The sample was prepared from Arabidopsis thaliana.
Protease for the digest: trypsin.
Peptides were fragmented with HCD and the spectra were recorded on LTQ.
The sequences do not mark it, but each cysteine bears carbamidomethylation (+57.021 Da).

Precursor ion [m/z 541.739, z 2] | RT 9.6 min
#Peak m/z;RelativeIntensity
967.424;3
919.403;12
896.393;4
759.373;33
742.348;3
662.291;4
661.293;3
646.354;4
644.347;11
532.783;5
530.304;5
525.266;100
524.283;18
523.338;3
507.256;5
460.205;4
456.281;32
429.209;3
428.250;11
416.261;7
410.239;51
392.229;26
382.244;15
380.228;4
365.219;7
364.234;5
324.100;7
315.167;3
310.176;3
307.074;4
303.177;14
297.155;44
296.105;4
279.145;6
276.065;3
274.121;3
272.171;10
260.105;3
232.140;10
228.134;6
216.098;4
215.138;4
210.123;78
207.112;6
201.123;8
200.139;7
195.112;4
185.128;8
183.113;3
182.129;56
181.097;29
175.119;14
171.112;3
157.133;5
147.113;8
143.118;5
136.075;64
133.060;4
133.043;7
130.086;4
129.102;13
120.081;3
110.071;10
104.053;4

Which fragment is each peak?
{"imm. Y": 136.08, "y7": 759.37, "y1": 175.12, "y3": 303.18, "y8": 919.40, "y6": 644.35, "y2": 232.14, "b2": 324.10, "imm. C(cam)": 133.04, "y4": 416.26, "y5": 530.30, "y8²⁺": 460.21, "a2": 296.11, "y7-NH3": 742.35}

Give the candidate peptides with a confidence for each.
YCDNNLAGR
Match confidence: very high, 99%
Competing matches: n/a

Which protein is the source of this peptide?
Root phototropism protein 2 (RPT2, Q682S0), residues 119 to 127; number of other genes with the same peptide: 4.

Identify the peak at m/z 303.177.
m/z 303.177 corresponds to y3, i.e. the last 3 residues (AGR), charge 1+.